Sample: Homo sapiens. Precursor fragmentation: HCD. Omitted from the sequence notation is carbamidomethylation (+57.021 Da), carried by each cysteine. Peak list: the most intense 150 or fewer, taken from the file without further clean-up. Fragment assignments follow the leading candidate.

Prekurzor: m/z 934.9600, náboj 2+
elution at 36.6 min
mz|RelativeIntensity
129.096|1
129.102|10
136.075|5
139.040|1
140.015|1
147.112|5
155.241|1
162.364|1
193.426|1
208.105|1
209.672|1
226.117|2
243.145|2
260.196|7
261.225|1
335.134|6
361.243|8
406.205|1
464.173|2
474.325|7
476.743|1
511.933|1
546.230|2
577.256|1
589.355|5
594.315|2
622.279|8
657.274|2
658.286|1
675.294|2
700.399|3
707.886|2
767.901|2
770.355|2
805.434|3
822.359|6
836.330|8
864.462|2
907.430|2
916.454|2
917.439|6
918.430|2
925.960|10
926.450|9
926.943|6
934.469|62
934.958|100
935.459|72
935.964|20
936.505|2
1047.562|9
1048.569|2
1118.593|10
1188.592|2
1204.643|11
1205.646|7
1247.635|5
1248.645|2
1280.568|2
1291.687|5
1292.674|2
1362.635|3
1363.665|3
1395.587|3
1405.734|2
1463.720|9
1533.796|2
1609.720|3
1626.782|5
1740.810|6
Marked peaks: 147.112 = y1, 260.196 = y2, 361.243 = y3, 474.325 = y4, 589.355 = y5, 805.434 = y7, 1047.562 = y9, 1118.593 = y10, 1247.635 = y11, 1463.720 = y13, 1626.782 = y14, 1740.810 = y15, 243.145 = b2, 406.205 = b3, 622.279 = b5, 822.359 = b7, 1280.568 = b11, 1395.587 = b12, 1609.720 = b14, 129.102 = y1-H2O, 916.454 = y8-H2O, 226.117 = b2-NH3, 917.439 = b8-H2O, 918.430 = b8-NH3, 925.960 = parent-H2O^2+, 926.450 = parent-NH3^2+, 934.958 = parent^2+, 136.075 = imm Y, 935.459 = parent^2+ isotope, 935.964 = parent^2+ 2nd isotope, 1048.569 = y9 isotope, 1248.645 = y11 isotope
Top hit: KNYTDEAIETDDLTIK
P(correct): 0.99
PTMs: none; Chemical formula: C80H129N19O32; Precursor mass error: +0.2 ppm; Share of listed intensity explained: 69%; Protein match: Proteasome subunit alpha type-7 (PSMA7, O14818); Residues: 174-189; Protein's organism: Homo sapiens; Precursor neutral mass: 1867.905 Da